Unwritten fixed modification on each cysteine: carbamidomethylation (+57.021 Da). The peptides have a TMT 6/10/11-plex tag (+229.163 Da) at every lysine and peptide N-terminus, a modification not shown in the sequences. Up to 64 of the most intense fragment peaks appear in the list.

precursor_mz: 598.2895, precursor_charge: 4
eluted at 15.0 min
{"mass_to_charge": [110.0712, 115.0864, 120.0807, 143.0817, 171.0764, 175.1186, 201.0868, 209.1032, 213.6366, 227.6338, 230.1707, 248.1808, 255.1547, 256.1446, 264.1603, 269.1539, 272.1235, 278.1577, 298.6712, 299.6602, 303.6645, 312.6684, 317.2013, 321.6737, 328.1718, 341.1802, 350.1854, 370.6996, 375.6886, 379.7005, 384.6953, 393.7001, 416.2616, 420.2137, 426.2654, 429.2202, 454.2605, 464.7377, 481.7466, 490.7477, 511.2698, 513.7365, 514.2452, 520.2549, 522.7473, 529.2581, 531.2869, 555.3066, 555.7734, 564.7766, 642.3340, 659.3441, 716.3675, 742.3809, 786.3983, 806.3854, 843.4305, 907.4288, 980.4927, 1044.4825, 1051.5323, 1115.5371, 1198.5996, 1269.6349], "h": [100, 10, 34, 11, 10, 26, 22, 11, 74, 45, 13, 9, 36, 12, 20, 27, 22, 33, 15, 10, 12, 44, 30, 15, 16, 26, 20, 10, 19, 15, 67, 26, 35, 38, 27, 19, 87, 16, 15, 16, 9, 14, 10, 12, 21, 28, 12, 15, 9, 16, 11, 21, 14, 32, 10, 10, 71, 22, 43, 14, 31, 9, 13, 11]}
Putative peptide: SHTSGSAAEAFAHTM(ox)QDLQR (0.99)
Molecular formula: C96[13C]4H157N30[15N]O35S; Theoretical neutral mass: 2389.1284 Da; Mass error: +0.2 ppm; From protein: Retinol-binding protein 3 (RBP3, P10745); Position in protein: 845-864; Measured neutral mass: 2389.129 Da; Order taken from the database: F11-A12, L18-Q19
What each peak is:
mz,ion
175.12,y1
416.26,y3
531.29,y4
659.34,y5
806.39,y6
907.43,y7
1044.48,y8
522.75,y8++
317.20,b1
454.26,b2
227.63,b2++
555.31,b3
278.16,b3++
642.33,b4
321.67,b4++
350.19,b5++
786.40,b6
393.70,b6++
429.22,b7++
464.74,b8++
529.26,b9++
564.78,b10++
742.38,y6-CH4SO
843.43,y7-CH4SO
980.49,y8-CH4SO
490.75,y8-CH4SO++
513.74,y8-H2O++
1051.53,y9-CH4SO
1198.60,y10-CH4SO
1269.63,y11-CH4SO
269.15,b3-H2O++
312.67,b4-H2O++
341.18,b5-H2O++
384.70,b6-H2O++
420.21,b7-H2O++
520.25,b9-H2O++
555.77,b10-H2O++
426.27,a2
115.09,internal AA-CO
143.08,internal AA
201.09,internal AE
209.10,internal AH
272.12,internal AAE
110.07,immonium H
120.08,immonium F
230.17,intact tag

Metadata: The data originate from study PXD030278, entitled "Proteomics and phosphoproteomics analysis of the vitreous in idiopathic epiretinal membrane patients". Organism: Homo sapiens. Sample details: material: vitreous humor. Peptides were generated by digestion with trypsin. Peptides were fragmented with HCD and the spectra were recorded on Orbitrap Exploris 480.